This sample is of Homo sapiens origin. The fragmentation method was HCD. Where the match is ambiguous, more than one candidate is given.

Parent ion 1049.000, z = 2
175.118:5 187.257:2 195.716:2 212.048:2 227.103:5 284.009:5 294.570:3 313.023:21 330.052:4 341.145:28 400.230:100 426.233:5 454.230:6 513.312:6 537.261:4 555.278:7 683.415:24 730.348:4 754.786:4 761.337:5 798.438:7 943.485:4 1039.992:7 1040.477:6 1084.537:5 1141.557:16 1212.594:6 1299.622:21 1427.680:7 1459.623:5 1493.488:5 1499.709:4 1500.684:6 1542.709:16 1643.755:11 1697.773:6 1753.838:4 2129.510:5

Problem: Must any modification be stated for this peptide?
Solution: Yes, it is modified: deamidation on N6.

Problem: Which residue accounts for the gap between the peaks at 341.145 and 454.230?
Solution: Observed 113.085, residue mass 113.084, matched to leucine or isoleucine (L/I).

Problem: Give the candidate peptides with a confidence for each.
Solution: PENLTN[+0.9840]GASAGNGDDGLIPQR
Chance of being right: 90%
Other candidates: none in contention

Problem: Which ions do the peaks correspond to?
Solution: 175.118 y1, 227.103 b2, 341.145 b3, 400.230 y3, 426.233 a4, 454.230 b4, 513.312 y4, 537.261 b5-H2O, 555.278 b5, 683.415 y6, 798.438 y7, 1039.992 precursor-H2O 2+, 1040.477 precursor-NH3 2+, 1084.537 y10, 1141.557 y11, 1212.594 y12, 1299.622 y13, 1427.680 y15, 1542.709 y16, 1643.755 y17, 1697.773 b18

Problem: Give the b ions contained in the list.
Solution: b2, b3, b4, b5 and b18.

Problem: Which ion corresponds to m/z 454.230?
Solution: m/z: 454.230 | Ion: b4 | Description: the first 4 residues (PENL), charge 1+